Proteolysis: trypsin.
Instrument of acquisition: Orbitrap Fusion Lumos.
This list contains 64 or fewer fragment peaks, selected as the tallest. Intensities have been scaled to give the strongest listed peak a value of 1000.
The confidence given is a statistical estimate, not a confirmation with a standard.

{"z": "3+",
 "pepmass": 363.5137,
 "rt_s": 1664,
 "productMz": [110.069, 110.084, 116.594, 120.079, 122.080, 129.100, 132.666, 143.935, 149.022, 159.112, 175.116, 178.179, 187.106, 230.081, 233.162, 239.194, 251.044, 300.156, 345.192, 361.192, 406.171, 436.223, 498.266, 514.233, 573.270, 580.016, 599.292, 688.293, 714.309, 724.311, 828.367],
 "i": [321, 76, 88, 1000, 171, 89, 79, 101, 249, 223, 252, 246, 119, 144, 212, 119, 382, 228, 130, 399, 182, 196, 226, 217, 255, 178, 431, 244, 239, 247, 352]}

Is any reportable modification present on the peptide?
No, none to report.

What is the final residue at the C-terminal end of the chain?
Arginine, i.e. R.

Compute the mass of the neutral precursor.
1087.519 Da = 3 × (m/z − 1.00728).

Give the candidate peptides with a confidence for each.
FINDTHWR (high, 98%)

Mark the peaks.
110.069 Imm-H | 120.079 Imm-F | 175.116 y1 | 233.162 a2 | 300.156 y4^2 | 361.192 y2 | 406.171 y6-17^2 | 498.266 y3 | 573.270 b5-18 | 599.292 y4 | 828.367 y6

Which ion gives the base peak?
m/z 120.079: Imm-F, the immonium ion of phenylalanine.